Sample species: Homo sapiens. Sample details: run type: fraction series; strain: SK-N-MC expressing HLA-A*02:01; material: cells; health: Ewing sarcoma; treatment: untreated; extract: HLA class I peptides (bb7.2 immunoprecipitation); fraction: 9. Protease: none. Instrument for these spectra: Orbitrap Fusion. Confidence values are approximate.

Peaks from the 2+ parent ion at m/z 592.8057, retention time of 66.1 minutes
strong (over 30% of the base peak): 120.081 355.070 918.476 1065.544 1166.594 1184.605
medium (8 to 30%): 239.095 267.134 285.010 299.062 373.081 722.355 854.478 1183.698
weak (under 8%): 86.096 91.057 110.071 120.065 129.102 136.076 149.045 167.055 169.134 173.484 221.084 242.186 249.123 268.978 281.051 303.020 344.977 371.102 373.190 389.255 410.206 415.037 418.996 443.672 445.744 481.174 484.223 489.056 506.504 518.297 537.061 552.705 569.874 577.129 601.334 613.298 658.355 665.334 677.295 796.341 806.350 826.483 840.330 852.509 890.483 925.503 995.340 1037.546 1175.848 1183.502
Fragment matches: 86.096: L/I immonium, 120.065: y1, 120.081: F immonium, 242.186: b2, 249.123: y2-H2O, 267.134: y2, 389.255: b3, 410.206: b7 2+, 481.174: internal FEM(ox)G, 518.297: b4, 601.334: b5-CH4SO, 658.355: b6-CH4SO, 665.334: b5, 722.355: b6, 854.478: b8-CH4SO, 890.483: a8, 918.476: b8, 1037.546: a9, 1065.544: b9, 1184.605: precursor
Suggested sequence: KIFEM(ox)GPVFT - 99%
Chemical formula: C56H85N11O15S | Calculated monoisotopic mass: 1183.5947 Da | Bonds covered: 8 of 9 | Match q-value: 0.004 | Protein: Cytochrome c oxidase subunit 2 (MT-CO2, P00403) | Location: 217-226